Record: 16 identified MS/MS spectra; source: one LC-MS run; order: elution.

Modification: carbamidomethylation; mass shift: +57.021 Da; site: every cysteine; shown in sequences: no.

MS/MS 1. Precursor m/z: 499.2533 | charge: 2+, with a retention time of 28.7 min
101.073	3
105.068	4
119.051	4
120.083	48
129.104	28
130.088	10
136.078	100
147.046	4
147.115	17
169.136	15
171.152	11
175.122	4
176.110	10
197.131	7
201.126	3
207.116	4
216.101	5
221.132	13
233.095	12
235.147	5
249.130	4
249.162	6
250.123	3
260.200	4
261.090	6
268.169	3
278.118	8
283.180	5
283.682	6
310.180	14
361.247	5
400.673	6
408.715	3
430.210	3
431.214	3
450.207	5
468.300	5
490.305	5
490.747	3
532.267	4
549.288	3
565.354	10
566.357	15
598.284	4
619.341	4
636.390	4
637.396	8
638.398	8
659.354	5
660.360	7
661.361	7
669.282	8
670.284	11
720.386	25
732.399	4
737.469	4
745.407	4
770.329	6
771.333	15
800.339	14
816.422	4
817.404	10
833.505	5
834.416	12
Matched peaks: 129.10 (y1-H2O) | 130.09 (y1-NH3) | 136.08 (Imm-Y) | 147.12 (y1) | 250.12 (a2) | 260.20 (y2) | 261.09 (b2-NH3) | 278.12 (b2) | 361.25 (y3) | 408.72 (y7-H2O^2) | 619.34 (y5) | 720.39 (y6) | 816.42 (y7-H2O) | 817.40 (y7-NH3)
Suggested sequence: YNTEETIK (secure)
Chemical formula: C43H68N10O17 | Precursor mass error: +15.7 ppm

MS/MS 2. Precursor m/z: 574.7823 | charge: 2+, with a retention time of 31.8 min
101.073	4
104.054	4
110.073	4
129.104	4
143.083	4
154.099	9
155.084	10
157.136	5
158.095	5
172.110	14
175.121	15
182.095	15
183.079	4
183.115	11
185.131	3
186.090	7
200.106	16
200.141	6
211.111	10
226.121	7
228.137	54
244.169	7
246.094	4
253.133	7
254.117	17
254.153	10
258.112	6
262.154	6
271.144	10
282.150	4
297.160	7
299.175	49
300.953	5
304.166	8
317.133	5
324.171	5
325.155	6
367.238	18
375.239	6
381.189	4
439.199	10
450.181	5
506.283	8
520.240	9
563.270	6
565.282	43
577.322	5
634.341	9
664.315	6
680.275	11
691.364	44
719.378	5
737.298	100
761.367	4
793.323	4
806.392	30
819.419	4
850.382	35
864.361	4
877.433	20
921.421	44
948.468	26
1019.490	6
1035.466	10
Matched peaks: 157.14 (AL-CO internal) | 158.10 (y1-NH3) | 175.12 (y1) | 185.13 (AL internal) | 186.09 (NA internal) | 200.14 (a2) | 211.11 (b2-NH3) | 228.14 (b2) | 282.15 (b3-NH3) | 299.18 (b3) | 304.17 (y2) | 520.24 (y4) | 680.28 (y5) | 737.30 (y6) | 850.38 (y7) | 921.42 (y8) | 1035.47 (y9)
Suggested sequence: LNALGCSEER (secure)
Chemical formula: C45H77N15O18S | Precursor mass error: +18.2 ppm | From protein: Uncharacterized protein (RAK27_10650, A0AAW9K620)

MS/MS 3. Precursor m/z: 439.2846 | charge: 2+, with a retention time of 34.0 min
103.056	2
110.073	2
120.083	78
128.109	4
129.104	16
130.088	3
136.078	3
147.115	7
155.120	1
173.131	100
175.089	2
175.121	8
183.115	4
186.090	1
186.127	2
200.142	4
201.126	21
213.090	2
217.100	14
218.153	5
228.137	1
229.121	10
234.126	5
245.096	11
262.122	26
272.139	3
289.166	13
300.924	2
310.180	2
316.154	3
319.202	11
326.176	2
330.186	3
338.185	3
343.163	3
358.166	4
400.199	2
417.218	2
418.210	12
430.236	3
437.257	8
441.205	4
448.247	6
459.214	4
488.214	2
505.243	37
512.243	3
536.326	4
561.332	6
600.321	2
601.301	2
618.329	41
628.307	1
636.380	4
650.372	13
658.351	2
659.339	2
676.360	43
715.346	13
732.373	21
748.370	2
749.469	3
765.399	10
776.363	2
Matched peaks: 130.09 (y1-NH3) | 136.08 (Imm-Y) | 147.12 (y1) | 310.18 (y2) | 636.38 (y6) | 749.47 (y7)
Suggested sequence: KLALAAYK (probable)
Chemical formula: C42H72N10O10 | Precursor mass error: +12.9 ppm | From protein: D-alanine--D-alanine ligase (ddl, A0AAW9K9A8)

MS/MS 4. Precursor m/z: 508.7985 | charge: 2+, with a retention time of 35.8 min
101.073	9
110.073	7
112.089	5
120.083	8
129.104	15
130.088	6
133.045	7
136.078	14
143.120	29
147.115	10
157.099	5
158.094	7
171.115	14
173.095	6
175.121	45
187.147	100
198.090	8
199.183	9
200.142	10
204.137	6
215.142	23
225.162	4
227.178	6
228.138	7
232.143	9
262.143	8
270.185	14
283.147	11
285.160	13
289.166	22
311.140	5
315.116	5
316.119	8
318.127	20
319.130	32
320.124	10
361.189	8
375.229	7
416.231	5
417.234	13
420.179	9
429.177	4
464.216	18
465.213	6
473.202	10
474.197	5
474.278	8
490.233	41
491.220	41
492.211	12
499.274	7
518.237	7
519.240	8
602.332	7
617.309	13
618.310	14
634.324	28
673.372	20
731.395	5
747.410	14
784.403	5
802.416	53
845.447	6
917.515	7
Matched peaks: 129.10 (a2) | 130.09 (y1-NH3) | 147.12 (y1) | 157.10 (b2) | 204.14 (y2) | 270.19 (b3) | 634.32 (y7) | 747.41 (y8) | 917.52 (y10)
Suggested sequence: VGLIGTNGTGK (probable)
Chemical formula: C43H77N13O15 | Precursor mass error: +16.0 ppm
Further peaks fit a co-eluting peptide: TIEAQIEGR, 2+, precursor 508.78. Ions: 175.12 (y1) | 215.14 (b2) | 232.14 (y2) | 361.19 (y3) | 602.33 (y5) | 673.37 (y6) | 802.42 (y7)

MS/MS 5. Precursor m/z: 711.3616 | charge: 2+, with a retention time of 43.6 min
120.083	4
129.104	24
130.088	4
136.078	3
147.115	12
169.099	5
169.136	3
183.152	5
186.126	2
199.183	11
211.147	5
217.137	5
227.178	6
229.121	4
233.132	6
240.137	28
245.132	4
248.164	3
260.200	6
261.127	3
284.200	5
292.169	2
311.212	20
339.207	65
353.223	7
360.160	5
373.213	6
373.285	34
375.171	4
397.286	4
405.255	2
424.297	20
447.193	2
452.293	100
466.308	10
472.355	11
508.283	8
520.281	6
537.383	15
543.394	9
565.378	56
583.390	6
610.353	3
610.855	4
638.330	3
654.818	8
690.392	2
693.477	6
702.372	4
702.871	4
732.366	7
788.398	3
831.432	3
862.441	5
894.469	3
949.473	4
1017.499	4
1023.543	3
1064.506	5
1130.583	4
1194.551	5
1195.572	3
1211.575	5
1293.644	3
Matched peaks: 120.08 (Imm-F) | 129.10 (y1-H2O) | 130.09 (y1-NH3) | 136.08 (Imm-Y) | 147.12 (y1) | 183.15 (a2) | 211.15 (b2) | 248.16 (y2) | 508.28 (y4) | 654.82 (y11^2) | 862.44 (y7) | 949.47 (y8) | 1064.51 (y9) | 1194.55 (y10-NH3) | 1211.58 (y10)
Suggested sequence: LPFDSPEQPYTK (probable)
Chemical formula: C66H96N14O21 | Precursor mass error: +14.9 ppm | From protein: 3'-5' exonuclease DinG (dinG, A0AAW9K8G3)
Further peaks fit a co-eluting peptide: KYIADVPDFPEK, 2+, precursor 711.38. Ions: 292.17 (b2) | 373.21 (y3) | 405.26 (b3) | 520.28 (y4) | 690.39 (b6) | 732.37 (y6) | 831.43 (y7) | 1017.50 (y9) | 1130.58 (y10)

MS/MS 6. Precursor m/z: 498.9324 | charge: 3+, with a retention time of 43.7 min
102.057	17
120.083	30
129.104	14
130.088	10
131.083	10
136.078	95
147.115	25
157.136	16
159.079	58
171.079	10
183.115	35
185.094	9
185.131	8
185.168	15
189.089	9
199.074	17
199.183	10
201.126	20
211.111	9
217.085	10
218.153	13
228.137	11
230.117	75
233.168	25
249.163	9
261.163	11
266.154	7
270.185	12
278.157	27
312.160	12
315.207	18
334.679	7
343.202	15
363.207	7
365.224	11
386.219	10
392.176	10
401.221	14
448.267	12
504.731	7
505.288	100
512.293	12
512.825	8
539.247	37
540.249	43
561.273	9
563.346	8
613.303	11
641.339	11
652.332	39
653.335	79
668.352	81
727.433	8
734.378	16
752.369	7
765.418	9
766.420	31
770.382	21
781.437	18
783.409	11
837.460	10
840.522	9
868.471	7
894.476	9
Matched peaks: 120.08 (Imm-F) | 233.17 (a2) | 261.16 (b2) | 386.22 (y4) | 504.73 (y9^2) | 561.27 (y10^2) | 734.38 (y7)
Suggested sequence: LFILCNPHNPGGR (probable)
Chemical formula: C66H103N21O17S | Precursor mass error: +12.8 ppm
Further peaks fit a co-eluting peptide: ESLYGGIMK, 2+, precursor 499.26. Ions: 147.12 (y1) | 217.09 (b2) | 278.16 (y2) | 448.27 (y4) | 505.29 (y5) | 668.35 (y6) | 781.44 (y7) | 868.47 (y8)

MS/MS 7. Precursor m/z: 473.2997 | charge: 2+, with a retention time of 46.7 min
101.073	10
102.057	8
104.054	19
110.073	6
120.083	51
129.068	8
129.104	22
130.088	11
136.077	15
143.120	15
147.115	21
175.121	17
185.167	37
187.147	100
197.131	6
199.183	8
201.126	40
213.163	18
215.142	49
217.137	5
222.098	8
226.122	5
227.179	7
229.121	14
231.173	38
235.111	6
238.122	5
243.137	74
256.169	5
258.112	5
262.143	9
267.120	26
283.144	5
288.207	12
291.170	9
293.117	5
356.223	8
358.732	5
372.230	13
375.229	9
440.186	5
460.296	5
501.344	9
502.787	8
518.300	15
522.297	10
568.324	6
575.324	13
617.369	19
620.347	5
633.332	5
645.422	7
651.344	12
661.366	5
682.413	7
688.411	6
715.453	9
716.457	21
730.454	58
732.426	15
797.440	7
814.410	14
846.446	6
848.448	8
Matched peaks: 102.06 (Imm-E) | 175.12 (y1) | 187.15 (a2) | 197.13 (b2-H2O) | 215.14 (b2) | 288.21 (y2) | 518.30 (y4) | 617.37 (y5) | 730.45 (y6)
Suggested sequence: TILVTEIR as its M+1 isotope (probable)
Chemical formula: C42H77N11O13

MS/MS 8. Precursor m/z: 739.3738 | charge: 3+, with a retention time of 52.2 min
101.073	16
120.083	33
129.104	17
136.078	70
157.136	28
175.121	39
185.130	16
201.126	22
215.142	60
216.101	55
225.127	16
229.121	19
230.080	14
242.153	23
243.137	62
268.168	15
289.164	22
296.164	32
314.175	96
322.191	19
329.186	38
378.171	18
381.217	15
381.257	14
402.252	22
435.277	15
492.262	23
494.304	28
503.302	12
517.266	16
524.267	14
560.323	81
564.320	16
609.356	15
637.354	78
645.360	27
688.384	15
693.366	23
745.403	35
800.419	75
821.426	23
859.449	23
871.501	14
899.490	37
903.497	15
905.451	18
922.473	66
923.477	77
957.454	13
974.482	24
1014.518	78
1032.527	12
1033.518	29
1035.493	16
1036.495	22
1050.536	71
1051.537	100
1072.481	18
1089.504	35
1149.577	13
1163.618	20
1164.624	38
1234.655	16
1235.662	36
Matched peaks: 101.07 (Imm-Q) | 120.08 (Imm-F) | 136.08 (Imm-Y) | 175.12 (y1) | 289.16 (y2) | 329.19 (TLN internal) | 378.17 (YVD internal) | 402.25 (y3) | 503.30 (y4) | 524.27 (b4) | 560.32 (y5) | 609.36 (a5) | 637.35 (b5) | 688.38 (y6) | 745.40 (y7) | 800.42 (b6) | 859.45 (y8) | 899.49 (b7) | 957.45 (y9-NH3) | 974.48 (y9) | 1014.52 (b8) | 1072.48 (y10-NH3) | 1089.50 (y10)
Suggested sequence: RYGFIYVDLDDNGQGTLNR (secure)
Chemical formula: C97H146N28O32 | Precursor mass error: +15.2 ppm | From protein: Glycoside hydrolase family 1 protein (RAK27_07755, A0AAW9JTG2)
Further peaks fit a co-eluting peptide: ELAIQTQEELFR, 2+, precursor 738.90. Ions: 243.14 (b2) | 314.18 (b3) | 322.19 (y2) | 435.28 (y3) | 564.32 (y4) | 693.37 (y5) | 821.43 (y6) | 922.47 (y7) | 1050.54 (y8) | 1163.62 (y9) | 1234.66 (y10)

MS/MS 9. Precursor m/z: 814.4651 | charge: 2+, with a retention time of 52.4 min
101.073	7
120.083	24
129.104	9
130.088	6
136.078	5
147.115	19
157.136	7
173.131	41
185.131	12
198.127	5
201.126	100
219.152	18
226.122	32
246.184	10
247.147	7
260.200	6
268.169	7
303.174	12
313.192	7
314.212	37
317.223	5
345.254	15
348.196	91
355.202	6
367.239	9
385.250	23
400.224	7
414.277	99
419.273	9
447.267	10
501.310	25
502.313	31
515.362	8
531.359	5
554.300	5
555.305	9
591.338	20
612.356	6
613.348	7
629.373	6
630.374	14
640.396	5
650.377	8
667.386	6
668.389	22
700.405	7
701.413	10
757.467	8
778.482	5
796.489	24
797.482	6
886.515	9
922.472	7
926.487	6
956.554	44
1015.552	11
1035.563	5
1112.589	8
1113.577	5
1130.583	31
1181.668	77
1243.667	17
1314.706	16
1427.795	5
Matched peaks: 101.07 (Imm-Q) | 129.10 (y1-H2O) | 130.09 (y1-NH3) | 147.12 (y1) | 173.13 (a2) | 201.13 (b2) | 246.18 (y2) | 314.21 (b3) | 345.25 (y3) | 367.24 (b4-H2O) | 385.25 (b4) | 515.36 (y5) | 757.47 (y7) | 886.52 (y8) | 1015.55 (y9) | 1130.58 (y10) | 1243.67 (y11) | 1314.71 (y12) | 1427.80 (y13)
Suggested sequence: SLLALDEENQGIVVK (probable)
Chemical formula: C71H122N18O25 | Precursor mass error: +20.1 ppm | From protein: Nucleoid occlusion protein (noc, A0AAW9K825)

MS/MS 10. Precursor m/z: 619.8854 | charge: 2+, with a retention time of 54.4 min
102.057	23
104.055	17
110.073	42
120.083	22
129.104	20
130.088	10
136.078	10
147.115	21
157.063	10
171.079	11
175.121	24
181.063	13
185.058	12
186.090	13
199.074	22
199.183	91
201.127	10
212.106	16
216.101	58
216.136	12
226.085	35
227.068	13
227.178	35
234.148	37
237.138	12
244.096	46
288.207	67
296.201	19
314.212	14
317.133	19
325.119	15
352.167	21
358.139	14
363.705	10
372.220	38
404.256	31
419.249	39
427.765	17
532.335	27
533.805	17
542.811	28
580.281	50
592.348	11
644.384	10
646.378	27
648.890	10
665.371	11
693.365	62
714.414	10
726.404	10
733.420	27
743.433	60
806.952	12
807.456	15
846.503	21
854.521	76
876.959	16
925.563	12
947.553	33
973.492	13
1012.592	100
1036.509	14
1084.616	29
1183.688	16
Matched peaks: 175.12 (y1) | 199.18 (a2) | 227.18 (b2) | 288.21 (y2) | 296.20 (b3-H2O) | 314.21 (b3) | 419.25 (y7-NH3^2) | 427.77 (y7^2) | 644.38 (y5) | 854.52 (y7) | 925.56 (y8) | 1012.59 (y9)
Suggested sequence: IISAPIQLDIR (secure)
Chemical formula: C56H99N15O16 | Precursor mass error: +13.6 ppm | From protein: ABC-F family ATP-binding cassette domain-containing protein (RAK27_09130, A0AAW9JU80)
Further peaks fit a co-eluting peptide: NENAMIVHTLITDGLSK, 3+, precursor 619.33. Ions: 147.12 (y1) | 234.15 (y2) | 244.10 (b2) | 358.14 (b3) | 404.26 (y4) | 733.42 (y7) | 846.50 (y8) | 947.55 (y9) | 1084.62 (y10) | 1183.69 (y11)

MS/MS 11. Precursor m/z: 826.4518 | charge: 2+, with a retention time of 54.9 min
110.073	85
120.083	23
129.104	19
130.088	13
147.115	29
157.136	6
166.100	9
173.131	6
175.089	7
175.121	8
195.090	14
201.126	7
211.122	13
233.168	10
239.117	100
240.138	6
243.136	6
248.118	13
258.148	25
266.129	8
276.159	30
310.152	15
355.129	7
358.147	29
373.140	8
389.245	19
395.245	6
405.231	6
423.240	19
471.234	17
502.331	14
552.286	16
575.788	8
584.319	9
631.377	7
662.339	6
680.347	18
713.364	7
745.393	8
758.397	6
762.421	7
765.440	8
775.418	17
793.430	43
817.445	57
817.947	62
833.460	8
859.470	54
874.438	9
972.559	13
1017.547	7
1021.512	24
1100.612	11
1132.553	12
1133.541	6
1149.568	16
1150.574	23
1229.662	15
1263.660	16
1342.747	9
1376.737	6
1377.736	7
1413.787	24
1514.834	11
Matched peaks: 110.07 (Imm-H) | 129.10 (y1-H2O) | 130.09 (y1-NH3) | 147.12 (y1) | 211.12 (a2) | 239.12 (b2) | 243.14 (LE internal) | 258.15 (y2-H2O) | 276.16 (y2) | 310.15 (b3) | 358.15 (PME internal) | 389.25 (y3) | 395.25 (a4) | 405.23 (b4-H2O) | 423.24 (b4) | 471.23 (LPME internal) | 502.33 (y4) | 552.29 (b5) | 575.79 (b10^2) | 584.32 (PMELI internal) | 631.38 (y5) | 662.34 (b6-H2O) | 680.35 (b6) | 713.36 (PMELIE internal) | 745.39 (y6-NH3) | 762.42 (y6) | 765.44 (a7) | 775.42 (b7-H2O) | 793.43 (b7) | 817.45 (p-H2O^2) | 817.95 (p-H2O^2+i) | 859.47 (y7) | 972.56 (y8) | 1100.61 (y9) | 1132.55 (b10-H2O) | 1133.54 (b10-NH3) | 1150.57 (b10) | 1229.66 (y10) | 1263.66 (b11) | 1342.75 (y11) | 1376.74 (b12) | 1377.74 (b12+i) | 1413.79 (y12) | 1514.83 (y13)
Suggested sequence: HTALEQLPMELIEK (secure)
Chemical formula: C73H122N18O23S | Precursor mass error: +14.5 ppm | From protein: Fe-S cluster assembly protein SufD (sufD, A0AAW9JWN3)

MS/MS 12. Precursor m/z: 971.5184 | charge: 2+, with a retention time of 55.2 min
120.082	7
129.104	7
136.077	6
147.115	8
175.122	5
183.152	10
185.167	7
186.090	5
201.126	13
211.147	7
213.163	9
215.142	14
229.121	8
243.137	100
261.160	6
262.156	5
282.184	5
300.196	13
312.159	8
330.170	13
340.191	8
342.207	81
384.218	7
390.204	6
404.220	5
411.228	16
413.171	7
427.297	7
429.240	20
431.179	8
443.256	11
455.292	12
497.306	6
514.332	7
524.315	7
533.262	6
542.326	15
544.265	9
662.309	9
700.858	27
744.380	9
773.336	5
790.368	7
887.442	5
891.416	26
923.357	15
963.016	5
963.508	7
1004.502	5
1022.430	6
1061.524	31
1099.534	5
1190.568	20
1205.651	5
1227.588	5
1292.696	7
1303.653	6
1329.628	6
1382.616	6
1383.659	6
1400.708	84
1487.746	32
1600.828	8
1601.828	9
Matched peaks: 129.10 (y1-H2O) | 147.12 (y1) | 183.15 (PI-CO internal) | 185.17 (VL-CO internal) | 201.13 (LS internal) | 211.15 (PI internal) | 213.16 (VL internal) | 215.14 (a2) | 229.12 (EV internal) | 243.14 (b2) | 282.18 (VLS-H2O internal) | 300.20 (VLS internal) | 340.19 (PIE internal) | 342.21 (b3) | 404.22 (y3) | 427.30 (a4) | 429.24 (EVLS internal) | 455.29 (b4) | 514.33 (a5) | 524.32 (b5-H2O) | 533.26 (y4) | 542.33 (b5) | 662.31 (y5) | 700.86 (y12^2) | 744.38 (y13^2) | 773.34 (y6-NH3) | 790.37 (y6) | 891.42 (y7) | 1004.50 (y8) | 1061.52 (y9) | 1190.57 (y10) | 1303.65 (y11) | 1400.71 (y12) | 1487.75 (y13) | 1600.83 (y14) | 1601.83 (y14+i)
Suggested sequence: LEVLSPIEGITQEEQEK (secure)
Chemical formula: C84H140N20O32 | Precursor mass error: +14.4 ppm | From protein: Metal ABC transporter substrate-binding protein (RAK27_03915, A0AAW9JWB4)

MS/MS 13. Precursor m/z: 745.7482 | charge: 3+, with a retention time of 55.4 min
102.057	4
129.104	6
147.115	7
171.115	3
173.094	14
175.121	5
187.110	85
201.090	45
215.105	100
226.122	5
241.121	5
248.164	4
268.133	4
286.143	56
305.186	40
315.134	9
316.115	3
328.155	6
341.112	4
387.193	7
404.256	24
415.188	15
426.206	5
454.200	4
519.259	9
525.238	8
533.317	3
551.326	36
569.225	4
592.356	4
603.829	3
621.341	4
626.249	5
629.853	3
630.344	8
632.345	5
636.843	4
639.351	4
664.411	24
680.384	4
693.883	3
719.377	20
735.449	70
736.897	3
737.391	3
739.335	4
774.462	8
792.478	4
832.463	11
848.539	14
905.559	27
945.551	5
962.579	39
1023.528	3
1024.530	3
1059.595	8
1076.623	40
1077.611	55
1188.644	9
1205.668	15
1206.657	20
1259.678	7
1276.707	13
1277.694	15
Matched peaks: 102.06 (Imm-E) | 175.12 (y1) | 519.26 (y4) | 592.36 (b5) | 632.35 (y5) | 636.84 (b12-H2O^2) | 693.88 (b13-NH3^2) | 719.38 (y6) | 774.46 (b7-H2O) | 792.48 (b7) | 832.46 (y7) | 945.55 (y8)
Suggested sequence: IEHLVSLPQGSELLSITQDR (probable)
Chemical formula: C97H163N27O33 | Precursor mass error: +14.4 ppm | From protein: N5-carboxyaminoimidazole ribonucleotide synthase (purK, A0AAW9K4F7)
Further peaks fit a co-eluting peptide: DVAENGGIALFVGTK, 2+, precursor 745.91. Ions: 147.12 (y1) | 215.11 (b2) | 248.16 (y2) | 286.14 (b3) | 305.19 (y3) | 404.26 (y4) | 415.19 (b4) | 551.33 (y5) | 664.41 (y6) | 735.45 (y7) | 848.54 (y8) | 905.56 (y9) | 962.58 (y10) | 1076.62 (y11) | 1205.67 (y12) | 1276.71 (y13)

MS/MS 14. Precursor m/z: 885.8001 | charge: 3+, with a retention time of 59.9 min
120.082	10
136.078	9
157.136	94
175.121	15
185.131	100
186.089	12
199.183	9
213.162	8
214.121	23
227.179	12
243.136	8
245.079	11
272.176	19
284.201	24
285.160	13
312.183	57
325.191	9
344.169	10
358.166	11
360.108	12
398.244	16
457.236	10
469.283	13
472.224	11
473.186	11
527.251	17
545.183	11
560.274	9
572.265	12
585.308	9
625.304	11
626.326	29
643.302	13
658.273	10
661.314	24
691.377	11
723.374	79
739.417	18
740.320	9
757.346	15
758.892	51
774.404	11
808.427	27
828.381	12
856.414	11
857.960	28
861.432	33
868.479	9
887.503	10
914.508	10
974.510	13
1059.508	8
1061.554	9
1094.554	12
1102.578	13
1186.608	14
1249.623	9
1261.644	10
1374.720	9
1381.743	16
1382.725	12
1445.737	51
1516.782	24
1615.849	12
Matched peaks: 120.08 (Imm-F) | 157.14 (a2) | 175.12 (y1) | 185.13 (b2) | 186.09 (NA internal) | 213.16 (IV internal) | 214.12 (VN internal) | 243.14 (EI internal) | 245.08 (DE internal) | 284.20 (b3) | 285.16 (VNA internal) | 312.18 (y2) | 344.17 (PVM(+15.99) internal) | 358.17 (DEI internal) | 360.11 (DDE internal) | 398.24 (b4) | 457.24 (DEIV internal) | 469.28 (b5) | 643.30 (y5-H2O) | 661.31 (y5) | 691.38 (y12-CH4SO^2) | 723.37 (y12^2) | 758.89 (y13^2) | 774.40 (y6) | 808.43 (y14^2) | 828.38 (b8) | 857.96 (y15^2) | 861.43 (y7) | 914.51 (y16^2) | 974.51 (y8) | 1102.58 (y9) | 1249.62 (y10) | 1381.74 (y12-CH4SO) | 1445.74 (y12) | 1516.78 (y13) | 1615.85 (y14)
Suggested sequence: AIVNADDEIVVAPVM(+15.99)QLSLSFDHR (secure)
Chemical formula: C116H187N31O38S | Precursor mass error: +15.5 ppm | From protein: Dihydrolipoamide acetyltransferase component of pyruvate dehydrogenase complex (RAK27_16750, A0AAW9K7Y3)

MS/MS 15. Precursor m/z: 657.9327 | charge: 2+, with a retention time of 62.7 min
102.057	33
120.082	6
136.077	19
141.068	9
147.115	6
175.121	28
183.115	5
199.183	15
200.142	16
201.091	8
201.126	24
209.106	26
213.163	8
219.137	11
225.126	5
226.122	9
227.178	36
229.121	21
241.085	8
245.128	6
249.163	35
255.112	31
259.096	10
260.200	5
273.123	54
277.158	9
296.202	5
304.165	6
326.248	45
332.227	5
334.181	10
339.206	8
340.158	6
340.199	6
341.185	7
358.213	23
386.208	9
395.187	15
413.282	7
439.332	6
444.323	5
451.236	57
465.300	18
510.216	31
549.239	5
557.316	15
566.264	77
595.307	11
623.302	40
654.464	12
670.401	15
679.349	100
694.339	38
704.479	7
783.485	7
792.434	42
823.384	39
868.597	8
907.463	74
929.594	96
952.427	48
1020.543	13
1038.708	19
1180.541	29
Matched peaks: 136.08 (Imm-Y) | 147.12 (y1) | 249.16 (a2) | 277.16 (b2) | 334.18 (b3) | 654.46 (y6) | 868.60 (y8) | 1038.71 (y10)
Suggested sequence: YIGLTIPVVLVK (probable)
Chemical formula: C65H111N13O15 | Precursor mass error: +14.1 ppm | From protein: Metallophosphoesterase (RAK27_12280, A0AAW9K115)
Further peaks fit a co-eluting peptide: AHWDIAEELDILDFER, 3+, precursor 657.99. Ions: 175.12 (y1) | 209.11 (b2) | 304.17 (y2) | 395.19 (b3) | 451.24 (y3) | 510.22 (b4) | 566.26 (y4) | 623.30 (b5) | 679.35 (y5) | 694.34 (b6) | 792.43 (y6) | 823.38 (b7) | 907.46 (y7) | 952.43 (b8) | 1180.54 (b10)

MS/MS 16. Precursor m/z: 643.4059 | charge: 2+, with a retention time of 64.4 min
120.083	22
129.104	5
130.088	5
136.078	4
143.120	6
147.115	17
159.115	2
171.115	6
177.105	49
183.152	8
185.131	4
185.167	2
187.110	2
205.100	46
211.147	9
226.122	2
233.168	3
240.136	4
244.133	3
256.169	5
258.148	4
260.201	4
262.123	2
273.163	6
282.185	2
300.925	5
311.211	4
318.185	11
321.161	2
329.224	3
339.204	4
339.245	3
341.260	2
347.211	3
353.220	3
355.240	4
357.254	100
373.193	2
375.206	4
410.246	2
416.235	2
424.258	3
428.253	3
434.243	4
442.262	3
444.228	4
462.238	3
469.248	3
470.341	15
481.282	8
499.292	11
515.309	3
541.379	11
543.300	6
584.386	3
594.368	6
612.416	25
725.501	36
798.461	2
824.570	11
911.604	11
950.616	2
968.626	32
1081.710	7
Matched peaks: 120.08 (Imm-F) | 129.10 (y1-H2O) | 130.09 (y1-NH3) | 143.12 (LG-CO internal) | 147.12 (y1) | 159.12 (SV-CO internal) | 171.12 (LG internal) | 177.11 (a2) | 183.15 (IP-CO internal) | 185.13 (IA internal) | 187.11 (SV internal) | 205.10 (b2) | 211.15 (IP internal) | 226.12 (GSV-H2O internal) | 240.14 (LGS-H2O internal) | 244.13 (GSV internal) | 256.17 (IAA internal) | 258.15 (LGS internal) | 260.20 (y2) | 282.19 (AIP internal) | 318.19 (b3) | 339.25 (y3-H2O) | 347.21 (a4) | 353.22 (AAIP internal) | 355.24 (VIAA internal) | 357.25 (y3) | 375.21 (b4) | 434.24 (a5) | 444.23 (b5-H2O) | 462.24 (b5) | 470.34 (y4) | 541.38 (y5) | 543.30 (b6-H2O) | 612.42 (y6) | 725.50 (y7) | 798.46 (b9-H2O) | 824.57 (y8) | 911.60 (y9) | 950.62 (y10-H2O) | 968.63 (y10) | 1081.71 (y11)
Suggested sequence: GFLGSVIAAIPIK (secure)
Chemical formula: C62H104N14O15 | Precursor mass error: +13.0 ppm | From protein: Fe-S cluster assembly protein SufD (sufD, A0AAW9JWN3)

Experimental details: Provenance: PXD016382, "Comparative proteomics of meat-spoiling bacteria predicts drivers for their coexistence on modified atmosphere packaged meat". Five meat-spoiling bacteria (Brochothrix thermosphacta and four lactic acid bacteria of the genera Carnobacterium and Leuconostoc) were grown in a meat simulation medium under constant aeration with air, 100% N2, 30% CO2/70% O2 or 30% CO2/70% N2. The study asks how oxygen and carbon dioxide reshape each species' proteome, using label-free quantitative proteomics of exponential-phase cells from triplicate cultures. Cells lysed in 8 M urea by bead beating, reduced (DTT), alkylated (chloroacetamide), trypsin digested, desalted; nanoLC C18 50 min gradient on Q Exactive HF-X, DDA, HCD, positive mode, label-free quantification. Experimental condition: material: bacterial cells; medium: meat simulation medium; time: exponential growth phase. Digestion enzyme: trypsin. Spectra were acquired by HCD fragmentation; the instrument was Q Exactive HF-X.